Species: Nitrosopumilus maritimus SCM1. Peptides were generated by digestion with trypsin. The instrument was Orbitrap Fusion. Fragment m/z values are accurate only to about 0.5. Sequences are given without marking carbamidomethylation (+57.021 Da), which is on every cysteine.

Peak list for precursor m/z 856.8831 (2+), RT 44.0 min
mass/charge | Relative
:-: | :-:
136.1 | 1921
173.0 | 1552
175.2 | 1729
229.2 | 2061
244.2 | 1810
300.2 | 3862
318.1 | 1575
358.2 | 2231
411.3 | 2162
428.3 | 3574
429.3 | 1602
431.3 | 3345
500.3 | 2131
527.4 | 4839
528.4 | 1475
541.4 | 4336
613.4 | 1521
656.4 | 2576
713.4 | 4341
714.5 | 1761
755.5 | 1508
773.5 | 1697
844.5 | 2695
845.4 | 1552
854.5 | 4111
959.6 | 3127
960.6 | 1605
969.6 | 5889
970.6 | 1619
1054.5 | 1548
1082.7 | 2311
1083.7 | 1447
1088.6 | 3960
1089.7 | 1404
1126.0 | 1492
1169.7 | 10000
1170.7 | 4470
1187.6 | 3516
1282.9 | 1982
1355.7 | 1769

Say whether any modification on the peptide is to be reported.
No, none to report.

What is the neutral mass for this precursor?
It is 1711.752 Da, since (m/z − 1.00728) × 2 gives that value.

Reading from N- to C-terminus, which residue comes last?
Lysine, symbol K.

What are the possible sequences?
NNEWDSLWQEYTK, probability 99%

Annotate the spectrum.
imm. Y (136.1); b2 (229.2); b3 (358.2); y3 (411.3); y6 (854.5); y8 (1054.5); y9 (1169.7); y9 M+1 (1170.7); y10 (1355.7)

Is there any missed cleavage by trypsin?
Count: 0.